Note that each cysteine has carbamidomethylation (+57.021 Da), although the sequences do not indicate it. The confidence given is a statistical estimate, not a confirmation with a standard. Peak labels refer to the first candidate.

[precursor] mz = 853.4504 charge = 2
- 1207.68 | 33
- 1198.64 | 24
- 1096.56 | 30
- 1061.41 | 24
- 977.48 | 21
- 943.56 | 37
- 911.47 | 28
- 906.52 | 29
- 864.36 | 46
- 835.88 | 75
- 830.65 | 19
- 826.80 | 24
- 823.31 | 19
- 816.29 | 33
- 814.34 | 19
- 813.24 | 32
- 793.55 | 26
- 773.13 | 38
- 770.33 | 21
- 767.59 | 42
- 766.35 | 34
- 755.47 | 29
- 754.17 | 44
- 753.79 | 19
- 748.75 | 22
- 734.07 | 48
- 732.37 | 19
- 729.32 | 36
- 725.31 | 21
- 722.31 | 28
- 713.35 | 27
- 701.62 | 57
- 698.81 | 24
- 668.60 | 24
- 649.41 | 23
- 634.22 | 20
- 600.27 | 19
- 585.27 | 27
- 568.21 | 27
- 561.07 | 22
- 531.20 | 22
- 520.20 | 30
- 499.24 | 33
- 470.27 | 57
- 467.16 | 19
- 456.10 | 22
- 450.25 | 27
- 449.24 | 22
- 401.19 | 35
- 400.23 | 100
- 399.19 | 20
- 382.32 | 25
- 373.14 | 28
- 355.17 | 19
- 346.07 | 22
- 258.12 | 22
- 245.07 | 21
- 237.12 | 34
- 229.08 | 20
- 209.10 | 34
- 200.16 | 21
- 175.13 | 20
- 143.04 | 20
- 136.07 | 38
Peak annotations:
864.36 → y8
977.48 → y9
1207.68 → y11
400.23 → b3
499.24 → b4
729.32 → b6
1198.64 → b11
245.07 → b2-H2O
600.27 → a5
401.19 → b3 M+1
Top candidate: YVHVETLAGNNYVVK
ID confidence: 99%
Mods: none
Formula: C78H120N20O23
Calculated monoisotopic mass: 1704.8835 Da
Error: +1.6 ppm
Explained intensity: 19%
Cleavages seen: 5 of 14
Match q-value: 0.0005
Precursor neutral mass: 1704.886 Da

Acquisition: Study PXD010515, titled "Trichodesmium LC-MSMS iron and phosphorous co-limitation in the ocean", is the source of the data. The origin of the sample is Trichodesmium erythraeum IMS101. Trichodesmium erythraeum IMS101 was grown under replete, iron-limited, phosphorus-limited and Fe/P co-limited conditions. Cell lines had been selected under 380 or 750 ppm CO2 for about 7 years. The study compares label-free proteomes across nutrient and CO2 treatments with three biological replicates each. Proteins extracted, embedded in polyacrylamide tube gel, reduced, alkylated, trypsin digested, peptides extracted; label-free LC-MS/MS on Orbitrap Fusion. Digestion protease: trypsin. The spectra were recorded on Orbitrap Fusion. Fragment masses are of low resolution, good to about 0.5 m/z.